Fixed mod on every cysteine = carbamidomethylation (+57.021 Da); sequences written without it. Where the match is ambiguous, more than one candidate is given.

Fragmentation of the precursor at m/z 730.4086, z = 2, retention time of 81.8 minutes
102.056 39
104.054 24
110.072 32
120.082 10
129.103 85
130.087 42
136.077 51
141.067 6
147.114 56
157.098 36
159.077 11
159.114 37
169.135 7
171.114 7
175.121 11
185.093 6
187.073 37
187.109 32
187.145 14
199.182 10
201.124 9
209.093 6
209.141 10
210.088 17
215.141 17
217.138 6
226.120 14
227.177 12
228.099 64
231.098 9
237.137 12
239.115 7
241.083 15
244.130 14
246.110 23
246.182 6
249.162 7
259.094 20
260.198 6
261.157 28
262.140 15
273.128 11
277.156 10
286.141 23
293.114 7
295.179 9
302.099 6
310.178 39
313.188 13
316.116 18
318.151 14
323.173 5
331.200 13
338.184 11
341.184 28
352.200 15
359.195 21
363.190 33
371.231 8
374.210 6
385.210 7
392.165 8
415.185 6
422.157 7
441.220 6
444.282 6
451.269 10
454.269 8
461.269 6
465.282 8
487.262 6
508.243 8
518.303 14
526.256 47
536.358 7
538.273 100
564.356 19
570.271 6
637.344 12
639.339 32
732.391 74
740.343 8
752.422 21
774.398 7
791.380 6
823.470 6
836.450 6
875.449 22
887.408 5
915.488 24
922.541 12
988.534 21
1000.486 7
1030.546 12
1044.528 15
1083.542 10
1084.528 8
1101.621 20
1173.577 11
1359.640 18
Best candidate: GSTILLTHVPMYK (0.99)
Chemical formula: C67H110N16O18S | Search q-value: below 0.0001 | Precursor neutral mass: 1458.803 Da
Peaks accounted for: y_4 538.273; y_1-H2O 129.103; b_3-H2O 228.099; y_1 147.114; Y immonium 136.077; y_1-NH3 130.087; y_2 310.178; H immonium 110.072; b_4-H2O 341.184; M immonium 104.054; b_3 246.110; y_7 875.449; y_8 988.534; b_4 359.195; y_9 1101.621; int LTH 352.200; a_4 331.200; y_5 637.344; b_9 922.541; int THV 338.184; int LTHV 451.269; b_5-H2O 454.269; int PMY 392.165; int LLTH 465.282; y_6 774.398; b_8 823.470; y_3 441.220
Apparently also in the isolation window: VGEEEYLLYTDK [z=2] - b_2 157.098; y_2 262.140; b_3 286.141; y_3 363.190; b_4 415.185; y_4 526.256; y_5 639.339; y_6 752.422; y_7 915.488; y_8 1044.528; y_9 1173.577; y_11 1359.640

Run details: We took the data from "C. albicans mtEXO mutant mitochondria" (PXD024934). The sample was obtained from Candida albicans. The sample: material: isolated mitochondria; extract: FASP trypsin digest. The digesting enzyme was trypsin. Acquisition: HCD on LTQ Orbitrap Elite.